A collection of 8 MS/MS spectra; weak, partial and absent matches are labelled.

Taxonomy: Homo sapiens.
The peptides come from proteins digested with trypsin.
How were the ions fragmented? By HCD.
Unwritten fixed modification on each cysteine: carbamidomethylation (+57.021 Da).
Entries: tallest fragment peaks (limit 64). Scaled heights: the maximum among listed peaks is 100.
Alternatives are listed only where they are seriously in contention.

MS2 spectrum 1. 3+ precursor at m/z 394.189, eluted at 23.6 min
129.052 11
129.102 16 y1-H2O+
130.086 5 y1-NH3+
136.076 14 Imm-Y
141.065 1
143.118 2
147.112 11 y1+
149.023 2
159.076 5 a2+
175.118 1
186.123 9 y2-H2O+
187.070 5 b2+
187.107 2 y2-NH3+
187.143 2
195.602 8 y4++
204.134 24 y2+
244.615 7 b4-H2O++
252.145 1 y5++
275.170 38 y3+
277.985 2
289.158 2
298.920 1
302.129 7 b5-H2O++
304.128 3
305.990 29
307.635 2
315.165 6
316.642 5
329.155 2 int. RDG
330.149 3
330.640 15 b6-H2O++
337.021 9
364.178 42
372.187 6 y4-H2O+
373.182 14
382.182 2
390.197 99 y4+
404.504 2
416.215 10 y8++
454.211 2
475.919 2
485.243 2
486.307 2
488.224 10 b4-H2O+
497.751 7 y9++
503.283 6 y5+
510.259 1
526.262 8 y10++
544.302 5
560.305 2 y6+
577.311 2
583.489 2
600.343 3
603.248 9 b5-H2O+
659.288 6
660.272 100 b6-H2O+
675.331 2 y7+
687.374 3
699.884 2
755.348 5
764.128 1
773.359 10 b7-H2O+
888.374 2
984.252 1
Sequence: EGYRDGIDAGK
Match confidence: 0.99
Share of listed intensity explained: 71%

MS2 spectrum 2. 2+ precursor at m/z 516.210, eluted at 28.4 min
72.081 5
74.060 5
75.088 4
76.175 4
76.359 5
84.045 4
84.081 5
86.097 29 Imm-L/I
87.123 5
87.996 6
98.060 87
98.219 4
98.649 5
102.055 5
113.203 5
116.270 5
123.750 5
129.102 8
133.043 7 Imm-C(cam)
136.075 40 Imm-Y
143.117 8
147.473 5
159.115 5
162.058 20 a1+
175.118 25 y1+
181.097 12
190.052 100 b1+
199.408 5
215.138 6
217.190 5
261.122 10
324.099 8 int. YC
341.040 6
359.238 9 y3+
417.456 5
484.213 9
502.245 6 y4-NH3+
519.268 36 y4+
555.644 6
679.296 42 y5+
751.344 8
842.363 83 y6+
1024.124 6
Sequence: (+42.01)-M(+15.99)YCCALR
Match confidence: 0.99
Share of listed intensity explained: 61%

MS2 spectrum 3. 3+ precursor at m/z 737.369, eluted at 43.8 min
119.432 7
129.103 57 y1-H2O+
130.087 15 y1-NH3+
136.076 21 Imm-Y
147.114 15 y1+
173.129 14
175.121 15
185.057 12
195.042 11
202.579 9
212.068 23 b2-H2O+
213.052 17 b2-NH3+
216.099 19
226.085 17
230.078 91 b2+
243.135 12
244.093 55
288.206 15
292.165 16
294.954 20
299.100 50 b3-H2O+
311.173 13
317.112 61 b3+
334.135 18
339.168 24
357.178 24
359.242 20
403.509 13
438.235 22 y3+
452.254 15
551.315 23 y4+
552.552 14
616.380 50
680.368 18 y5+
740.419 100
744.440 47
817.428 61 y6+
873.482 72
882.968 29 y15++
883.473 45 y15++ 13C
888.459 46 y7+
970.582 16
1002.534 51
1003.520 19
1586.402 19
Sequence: DNSQ(+0.98)PVHLESTIAHEIYQK
Match confidence: 0.50
Next best: DNSQPVHLESTIAHEIYQK as its M+1 isotope [0.50]
A deamidated peptide is hard to tell from a heavier isotope of the unmodified one.

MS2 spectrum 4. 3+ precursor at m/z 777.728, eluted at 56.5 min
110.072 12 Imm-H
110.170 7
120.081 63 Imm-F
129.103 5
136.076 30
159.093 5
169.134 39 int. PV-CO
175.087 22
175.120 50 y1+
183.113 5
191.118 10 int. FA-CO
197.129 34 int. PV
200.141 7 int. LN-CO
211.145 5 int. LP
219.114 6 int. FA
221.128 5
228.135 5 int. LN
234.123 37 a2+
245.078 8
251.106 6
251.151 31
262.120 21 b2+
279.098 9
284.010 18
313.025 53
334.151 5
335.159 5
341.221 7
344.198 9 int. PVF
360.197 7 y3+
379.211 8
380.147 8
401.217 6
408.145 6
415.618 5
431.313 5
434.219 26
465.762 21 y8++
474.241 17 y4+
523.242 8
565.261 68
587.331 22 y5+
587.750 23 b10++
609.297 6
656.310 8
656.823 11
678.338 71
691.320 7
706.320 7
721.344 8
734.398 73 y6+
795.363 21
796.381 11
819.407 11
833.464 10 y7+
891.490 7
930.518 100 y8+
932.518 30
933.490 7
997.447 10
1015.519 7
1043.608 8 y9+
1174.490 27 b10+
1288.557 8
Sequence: NFAADHFNQEILPVFLNANR as its M+1 isotope
Match confidence: 0.90
Share of listed intensity explained: 51%

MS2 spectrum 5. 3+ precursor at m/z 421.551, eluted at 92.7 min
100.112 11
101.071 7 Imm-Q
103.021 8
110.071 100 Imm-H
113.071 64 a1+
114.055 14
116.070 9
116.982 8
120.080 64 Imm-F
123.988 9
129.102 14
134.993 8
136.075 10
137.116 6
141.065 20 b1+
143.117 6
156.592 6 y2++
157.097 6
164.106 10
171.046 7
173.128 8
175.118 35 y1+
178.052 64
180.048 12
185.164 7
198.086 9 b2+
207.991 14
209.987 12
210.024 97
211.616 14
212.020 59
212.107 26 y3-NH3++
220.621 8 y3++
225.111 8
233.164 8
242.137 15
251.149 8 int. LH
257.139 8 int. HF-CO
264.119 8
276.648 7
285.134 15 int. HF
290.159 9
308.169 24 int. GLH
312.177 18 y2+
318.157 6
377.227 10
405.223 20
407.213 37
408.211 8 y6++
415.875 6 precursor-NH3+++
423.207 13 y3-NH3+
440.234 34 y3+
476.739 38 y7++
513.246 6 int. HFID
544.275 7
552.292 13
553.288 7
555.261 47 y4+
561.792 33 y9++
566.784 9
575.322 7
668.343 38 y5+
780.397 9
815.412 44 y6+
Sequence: (+43.01)-PGLHFIDQHR
Match confidence: 0.99
Share of listed intensity explained: 54%

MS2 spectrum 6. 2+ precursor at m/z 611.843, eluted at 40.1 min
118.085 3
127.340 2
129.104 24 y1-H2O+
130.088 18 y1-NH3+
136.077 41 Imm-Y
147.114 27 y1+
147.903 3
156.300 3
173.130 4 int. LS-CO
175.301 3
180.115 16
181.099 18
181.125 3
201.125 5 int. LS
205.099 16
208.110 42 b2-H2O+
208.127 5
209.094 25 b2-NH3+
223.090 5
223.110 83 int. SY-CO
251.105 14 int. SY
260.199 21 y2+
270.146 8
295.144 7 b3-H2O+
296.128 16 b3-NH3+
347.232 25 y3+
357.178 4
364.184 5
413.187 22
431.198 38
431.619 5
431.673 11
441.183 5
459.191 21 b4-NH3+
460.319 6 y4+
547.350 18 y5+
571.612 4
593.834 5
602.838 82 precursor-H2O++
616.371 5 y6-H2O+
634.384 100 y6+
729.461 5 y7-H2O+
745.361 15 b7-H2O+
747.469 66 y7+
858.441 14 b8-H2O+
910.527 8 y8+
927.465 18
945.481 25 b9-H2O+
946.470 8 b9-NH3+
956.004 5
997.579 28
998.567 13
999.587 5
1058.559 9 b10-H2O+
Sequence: QPSYLSSLSLK
Match confidence: 0.99
Share of listed intensity explained: 75%

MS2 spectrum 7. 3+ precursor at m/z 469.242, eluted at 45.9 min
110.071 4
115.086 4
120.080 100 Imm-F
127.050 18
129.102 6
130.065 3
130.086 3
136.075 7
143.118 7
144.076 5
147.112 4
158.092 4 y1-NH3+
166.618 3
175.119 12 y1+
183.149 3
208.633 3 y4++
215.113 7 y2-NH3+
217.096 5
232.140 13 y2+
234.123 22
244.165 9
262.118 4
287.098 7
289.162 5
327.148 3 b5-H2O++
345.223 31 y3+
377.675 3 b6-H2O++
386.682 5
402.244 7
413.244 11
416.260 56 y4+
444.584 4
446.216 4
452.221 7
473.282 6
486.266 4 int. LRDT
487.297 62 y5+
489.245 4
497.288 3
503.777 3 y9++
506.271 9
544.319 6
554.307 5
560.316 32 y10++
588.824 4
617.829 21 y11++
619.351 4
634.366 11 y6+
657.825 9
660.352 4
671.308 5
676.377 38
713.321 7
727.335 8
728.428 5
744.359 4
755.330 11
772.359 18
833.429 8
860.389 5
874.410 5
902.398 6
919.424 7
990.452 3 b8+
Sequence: (+42.01)-EDLRDTFAALGR
Match confidence: 0.99
Share of listed intensity explained: 52%

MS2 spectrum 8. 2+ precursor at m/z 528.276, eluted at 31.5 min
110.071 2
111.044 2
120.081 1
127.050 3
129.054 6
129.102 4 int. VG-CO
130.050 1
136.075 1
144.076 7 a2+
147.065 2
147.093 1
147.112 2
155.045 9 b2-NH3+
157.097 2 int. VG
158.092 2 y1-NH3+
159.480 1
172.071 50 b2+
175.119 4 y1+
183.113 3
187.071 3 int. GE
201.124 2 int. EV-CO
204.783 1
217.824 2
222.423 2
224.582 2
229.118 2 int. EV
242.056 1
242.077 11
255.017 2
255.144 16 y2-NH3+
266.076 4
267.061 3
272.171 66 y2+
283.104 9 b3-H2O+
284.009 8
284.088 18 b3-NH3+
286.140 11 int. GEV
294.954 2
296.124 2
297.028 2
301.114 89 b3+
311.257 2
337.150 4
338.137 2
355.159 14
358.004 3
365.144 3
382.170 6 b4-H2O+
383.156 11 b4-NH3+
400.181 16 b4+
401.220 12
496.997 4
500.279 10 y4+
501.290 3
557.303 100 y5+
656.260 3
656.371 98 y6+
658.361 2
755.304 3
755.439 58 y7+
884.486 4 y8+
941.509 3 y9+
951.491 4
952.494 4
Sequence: NGEVVGVEPR
Match confidence: 0.99
Share of listed intensity explained: 82%